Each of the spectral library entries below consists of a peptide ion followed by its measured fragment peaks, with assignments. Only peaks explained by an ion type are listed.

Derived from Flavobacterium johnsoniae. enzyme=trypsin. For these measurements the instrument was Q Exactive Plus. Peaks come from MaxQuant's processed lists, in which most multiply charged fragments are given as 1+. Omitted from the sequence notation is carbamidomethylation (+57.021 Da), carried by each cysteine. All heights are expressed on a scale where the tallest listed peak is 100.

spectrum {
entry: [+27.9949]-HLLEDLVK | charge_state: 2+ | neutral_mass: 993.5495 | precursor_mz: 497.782
 mass/charge        Abund   annotation
--------------------------------------
      72.081           68   immonium V
      84.081           37 immonium K-NH3
      86.097           91 immonium L/I
     110.071           63   immonium H
     129.102           32      y1-H2O+
     130.086           37      y1-NH3+
     147.113           59          y1+
     166.061          100          b1+
     246.180           17          y2+
     251.151           21          a2+
     279.145           36          b2+
     358.160           16 internal LED
     359.265           10          y3+
     392.232            9          b3+
     474.287            8          y4+
     608.303            7          a5+
     636.300           55          b5+
     716.417           32          y6+
     721.384            8          a6+
     731.372           12      b6-H2O+
     749.375            6          b6+
     829.500           16          y7+
}
Confidence: 0.90